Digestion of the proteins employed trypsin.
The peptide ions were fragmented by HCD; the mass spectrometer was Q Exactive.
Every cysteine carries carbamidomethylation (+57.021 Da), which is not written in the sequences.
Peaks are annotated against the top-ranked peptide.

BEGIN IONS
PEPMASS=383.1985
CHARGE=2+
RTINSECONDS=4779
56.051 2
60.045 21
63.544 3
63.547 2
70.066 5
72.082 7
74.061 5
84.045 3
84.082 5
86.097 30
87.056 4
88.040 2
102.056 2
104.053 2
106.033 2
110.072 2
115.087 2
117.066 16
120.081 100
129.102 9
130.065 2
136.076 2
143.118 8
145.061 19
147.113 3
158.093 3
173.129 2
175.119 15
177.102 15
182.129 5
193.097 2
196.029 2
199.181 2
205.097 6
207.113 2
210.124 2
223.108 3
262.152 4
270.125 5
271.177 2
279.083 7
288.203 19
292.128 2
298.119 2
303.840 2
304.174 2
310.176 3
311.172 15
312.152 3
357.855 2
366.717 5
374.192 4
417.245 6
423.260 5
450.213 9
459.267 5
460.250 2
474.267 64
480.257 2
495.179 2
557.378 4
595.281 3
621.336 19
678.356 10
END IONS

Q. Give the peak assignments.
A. 175.119 -> y1 +R; 288.203 -> y2 +I; 417.245 -> y3 +E; 474.267 -> y4 +G; 621.336 -> y5 +F; 311.172 -> y5++; 678.356 -> y6 +G; 145.061 -> b2 +SG; 292.128 -> b3 +F; 158.093 -> y1-NH3; 271.177 -> y2-NH3; 60.045 -> a1; 117.066 -> a2; 374.192 -> precursor-H2O++; 177.102 -> internal-GF-CO; 205.097 -> internal-GF; 84.045 -> imm E-H2O; 86.097 -> imm L/I; 102.056 -> imm E; 120.081 -> imm F

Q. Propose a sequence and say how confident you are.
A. SGFGEIR
Confidence: high
Not ruled out: none in contention

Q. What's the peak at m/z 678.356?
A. Ion: y6. m/z: 678.356. Corresponds to the last 6 residues (GFGEIR), charge 1+.